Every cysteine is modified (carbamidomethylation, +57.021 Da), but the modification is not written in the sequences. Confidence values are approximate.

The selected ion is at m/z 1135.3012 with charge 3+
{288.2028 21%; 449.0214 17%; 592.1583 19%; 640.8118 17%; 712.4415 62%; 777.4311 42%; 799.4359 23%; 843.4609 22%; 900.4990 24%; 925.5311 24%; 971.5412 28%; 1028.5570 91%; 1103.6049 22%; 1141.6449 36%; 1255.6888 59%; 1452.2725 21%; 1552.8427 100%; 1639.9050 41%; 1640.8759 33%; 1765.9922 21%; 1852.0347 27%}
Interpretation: TELLDNLKPGTVLGLSLSPTVNLGAGMPVLDLR (confidence 0.90)
Chemical formula: C151H259N39O47S
Precursor mass error: +0.6 ppm
Matched intensity: 68%
From protein: Lipoprotein (MXAN_5700, Q1D0I5)
Residues: 333-365
Precursor neutral mass: 3402.882 Da
Order not shown by the fragments: T1-L17, P19-V21, P28-D31, L32-R33
Peak assignments: y2+ 288.2028, y6+ 712.4415, y7+ 843.4609, y8+ 900.4990, y9+ 971.5412, y10+ 1028.5570, y11+ 1141.6449, y12+ 1255.6888, y15+ 1552.8427, y16+ 1639.9050, b18+ 1852.0347

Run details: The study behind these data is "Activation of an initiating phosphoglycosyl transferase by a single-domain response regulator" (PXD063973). The sample originates from Myxococcus xanthus DK 1622. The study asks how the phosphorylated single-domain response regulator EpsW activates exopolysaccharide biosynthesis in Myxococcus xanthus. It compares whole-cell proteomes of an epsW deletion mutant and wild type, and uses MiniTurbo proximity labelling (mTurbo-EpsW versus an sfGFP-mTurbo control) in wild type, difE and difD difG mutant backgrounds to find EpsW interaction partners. The sample: strain: DK1622 background; material: cells. Peptides were generated by digestion with trypsin. Instrument: Orbitrap Exploris 480; fragmentation: HCD.